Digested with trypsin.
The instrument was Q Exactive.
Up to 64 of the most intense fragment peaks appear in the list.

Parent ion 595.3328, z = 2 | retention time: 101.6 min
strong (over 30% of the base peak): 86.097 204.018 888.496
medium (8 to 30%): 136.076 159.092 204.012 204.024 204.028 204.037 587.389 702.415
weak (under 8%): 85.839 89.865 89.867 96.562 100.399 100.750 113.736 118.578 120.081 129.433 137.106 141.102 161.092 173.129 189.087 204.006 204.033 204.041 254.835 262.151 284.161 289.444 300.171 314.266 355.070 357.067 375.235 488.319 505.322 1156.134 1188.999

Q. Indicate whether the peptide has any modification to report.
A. None.

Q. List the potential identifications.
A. {"TSIWDVLLSR": 0.99}

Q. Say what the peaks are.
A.
m/z 86.097: immonium L/I
m/z 159.092: immonium W
m/z 161.092: a2+
m/z 189.087: b2+
m/z 262.151: y2+
m/z 284.161: b3-H2O+
m/z 300.171: internal IW
m/z 375.235: y3+
m/z 488.319: y4+
m/z 587.389: y5+
m/z 702.415: y6+
m/z 888.496: y7+

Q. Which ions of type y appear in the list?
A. y2, y3, y4, y5, y6 and y7.

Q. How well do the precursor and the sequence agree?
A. The m/z calculates to 595.3324, so the error is +0.7 ppm.

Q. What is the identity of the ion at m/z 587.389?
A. The ion at m/z 587.389 is y5+, corresponding to the last 5 residues (VLLSR), charge 1+.